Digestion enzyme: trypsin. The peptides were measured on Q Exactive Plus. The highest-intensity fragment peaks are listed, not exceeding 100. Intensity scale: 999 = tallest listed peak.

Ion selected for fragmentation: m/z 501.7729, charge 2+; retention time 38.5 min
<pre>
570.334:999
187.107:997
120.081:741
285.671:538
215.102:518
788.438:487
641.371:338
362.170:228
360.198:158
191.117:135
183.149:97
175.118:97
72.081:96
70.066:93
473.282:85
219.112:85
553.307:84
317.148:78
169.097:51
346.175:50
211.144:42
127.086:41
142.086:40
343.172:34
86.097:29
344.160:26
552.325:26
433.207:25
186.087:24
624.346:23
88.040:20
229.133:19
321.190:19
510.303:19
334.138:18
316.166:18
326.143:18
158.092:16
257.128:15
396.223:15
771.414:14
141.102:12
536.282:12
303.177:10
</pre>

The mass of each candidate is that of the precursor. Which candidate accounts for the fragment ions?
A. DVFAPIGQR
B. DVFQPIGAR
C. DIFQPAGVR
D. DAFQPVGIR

Best fit: A
Matched b and y ion counts: 12 for A, 7 for B, 1 for C and 2 for D.

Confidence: 99%
Peak labels:
  175.118 y1
  303.177 y2
  360.198 y3
  473.282 y4
  570.334 y5
  285.671 y5²⁺
  641.371 y6
  321.190 y6²⁺
  788.438 y7
  215.102 b2
  362.170 b3
  433.207 b4
  158.092 y1-NH3
  343.172 y3-NH3
  553.307 y5-NH3
  624.346 y6-NH3
  771.414 y7-NH3
  344.160 b3-H2O
  88.040 a1
  187.107 a2
  141.102 int AP-CO
  169.097 int AP
  183.149 int PI-CO
  186.087 int GQ
  191.117 int FA-CO
  211.144 int PI
  219.112 int FA
  316.166 int FAP
  396.223 int PIGQ
  70.066 immonium P
  72.081 immonium V
  86.097 immonium L/I
  120.081 immonium F